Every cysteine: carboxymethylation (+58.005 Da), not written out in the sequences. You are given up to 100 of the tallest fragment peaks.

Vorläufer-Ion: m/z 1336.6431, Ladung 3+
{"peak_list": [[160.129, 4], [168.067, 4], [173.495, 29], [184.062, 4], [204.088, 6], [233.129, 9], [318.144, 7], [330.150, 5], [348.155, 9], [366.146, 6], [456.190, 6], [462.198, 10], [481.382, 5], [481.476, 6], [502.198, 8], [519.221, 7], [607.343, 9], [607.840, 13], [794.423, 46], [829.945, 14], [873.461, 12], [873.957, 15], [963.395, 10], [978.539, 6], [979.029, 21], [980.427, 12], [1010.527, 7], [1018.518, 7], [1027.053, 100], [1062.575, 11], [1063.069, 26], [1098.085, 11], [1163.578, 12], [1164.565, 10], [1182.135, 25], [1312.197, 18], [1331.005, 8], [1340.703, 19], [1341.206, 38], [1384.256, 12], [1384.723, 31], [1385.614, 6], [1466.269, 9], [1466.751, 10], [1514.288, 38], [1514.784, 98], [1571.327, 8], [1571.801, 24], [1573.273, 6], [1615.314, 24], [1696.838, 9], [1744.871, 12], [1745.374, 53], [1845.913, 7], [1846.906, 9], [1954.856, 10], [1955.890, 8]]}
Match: GPYSNPYSN(+0.98)PYSGPYPAAAPPLSAPNYPTISRPLICR
Estimated probability: 0.55
Neutral mass: 4006.907 Da
Annotated peaks: {"607.343": "y10++", "794.423": "y13++", "829.945": "y14++", "873.461": "y15++", "978.539": "y17++", "1027.053": "y18++", "1062.575": "y19++", "1098.085": "y20++", "1182.135": "y22++", "1312.197": "y24++", "1340.703": "y25++", "1514.288": "y28++", "1571.801": "y29++", "1615.314": "y30++", "1696.838": "y31++", "1745.374": "y32++", "1845.913": "y34++", "318.144": "b3+", "519.221": "b5+", "502.198": "b5-NH3+", "963.395": "b9-H2O+", "330.150": "internal PYS-H2O", "348.155": "internal PYS", "462.198": "internal PYSN", "607.840": "y10++ iso1", "873.957": "y15++ iso1", "1063.069": "y19++ iso1", "1341.206": "y25++ iso1", "1514.784": "y28++ iso1"}

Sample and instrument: The origin of the sample is Sus scrofa. The sample: material: vocal fold; treatment: decellularized. The protease used was trypsin. Analysis was carried out on Orbitrap Fusion.